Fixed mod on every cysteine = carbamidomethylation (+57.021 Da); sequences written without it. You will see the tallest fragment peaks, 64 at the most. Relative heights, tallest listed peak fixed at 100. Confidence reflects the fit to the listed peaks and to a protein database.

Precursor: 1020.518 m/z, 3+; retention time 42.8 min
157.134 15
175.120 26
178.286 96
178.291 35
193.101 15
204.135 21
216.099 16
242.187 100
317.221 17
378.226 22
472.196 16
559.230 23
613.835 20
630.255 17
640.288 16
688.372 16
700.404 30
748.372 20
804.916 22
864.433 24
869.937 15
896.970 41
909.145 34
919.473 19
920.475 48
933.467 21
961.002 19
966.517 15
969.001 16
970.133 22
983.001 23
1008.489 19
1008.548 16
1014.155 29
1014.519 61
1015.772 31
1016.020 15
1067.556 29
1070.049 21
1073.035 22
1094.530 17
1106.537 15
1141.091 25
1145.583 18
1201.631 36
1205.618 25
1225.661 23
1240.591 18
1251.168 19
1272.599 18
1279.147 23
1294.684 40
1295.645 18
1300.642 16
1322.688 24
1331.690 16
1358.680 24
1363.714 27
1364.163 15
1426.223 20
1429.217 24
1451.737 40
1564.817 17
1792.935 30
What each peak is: y2 = 204.135 | y3 = 317.221 | y8 = 966.517 | y11 = 1322.688 | y12 = 1451.737 | y13 = 1564.817 | y21(2+) = 1201.631 | y22(2+) = 1251.168 | y23(2+) = 1294.684 | y24(3+) = 909.145 | b4 = 472.196 | b5 = 559.230 | b13 = 1358.680 | b14(2+) = 748.372 | b15(2+) = 804.916 | b17(2+) = 933.467 | b18(2+) = 983.001 | b23(2+) = 1300.642 | b6-H2O = 640.288 | b12-NH3 = 1240.591 | b21-H2O(2+) = 1145.583 | precursor-H2O(3+) = 1014.519
Sequence: GNYHSVSITINATHIEQVETLYEE(+14.02)LGK
Assignment confidence: likely
Competing matches: GNYHSVSITINATHIEQVETLYE(+14.02)ELGK, unlikely
Too few site-determining ions to place the modification firmly.
From protein: UPF0250 protein YbeD (ybeD, P0A8J6)

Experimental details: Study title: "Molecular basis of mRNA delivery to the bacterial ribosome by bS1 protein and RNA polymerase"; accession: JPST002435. Sampled organism(s): Escherichia coli. Recorded for this sample: fraction: peptide SEC fraction 6. Digested with trypsin. Run on Orbitrap Fusion Lumos, fragmented with HCD.